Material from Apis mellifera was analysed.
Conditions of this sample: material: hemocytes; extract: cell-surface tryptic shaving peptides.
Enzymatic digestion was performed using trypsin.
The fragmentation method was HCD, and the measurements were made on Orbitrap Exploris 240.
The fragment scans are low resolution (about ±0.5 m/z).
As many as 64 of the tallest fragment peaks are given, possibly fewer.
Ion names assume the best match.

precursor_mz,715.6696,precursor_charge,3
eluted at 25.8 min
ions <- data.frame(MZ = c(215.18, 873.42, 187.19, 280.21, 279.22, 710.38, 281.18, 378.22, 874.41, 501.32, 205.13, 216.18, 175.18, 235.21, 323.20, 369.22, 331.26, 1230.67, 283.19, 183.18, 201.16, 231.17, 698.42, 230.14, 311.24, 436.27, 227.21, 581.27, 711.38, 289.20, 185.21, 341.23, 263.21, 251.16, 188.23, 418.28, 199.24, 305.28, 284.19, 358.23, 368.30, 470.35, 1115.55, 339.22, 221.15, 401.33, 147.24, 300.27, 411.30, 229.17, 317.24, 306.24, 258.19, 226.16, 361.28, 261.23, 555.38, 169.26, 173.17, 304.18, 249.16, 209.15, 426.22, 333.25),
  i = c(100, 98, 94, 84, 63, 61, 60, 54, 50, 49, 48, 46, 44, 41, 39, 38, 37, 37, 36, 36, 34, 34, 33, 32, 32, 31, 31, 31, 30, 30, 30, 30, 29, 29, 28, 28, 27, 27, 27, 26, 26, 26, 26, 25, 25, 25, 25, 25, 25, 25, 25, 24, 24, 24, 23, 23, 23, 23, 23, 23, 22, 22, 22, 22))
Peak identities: {"175.18": "y1", "304.18": "y2", "418.28": "y3", "581.27": "y4", "710.38": "y5", "873.42": "y6", "501.32": "y7^2+", "1115.55": "y8", "1230.67": "y9", "258.19": "b2-H2O", "411.30": "a3 or y9^3+", "711.38": "y5 13C", "874.41": "y6 13C"}
Best hit: KFYVDYVDNKYEYNER 99%
PTMs: none; Theoretical neutral mass: 2143.9851 Da; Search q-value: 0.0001; Source protein: Larval-specific very high density lipoprotein precursor (726182, A0A7M6UWP8); Position in protein: 661-676; Organism: Apis mellifera; Residues the ladder does not order: K1-V7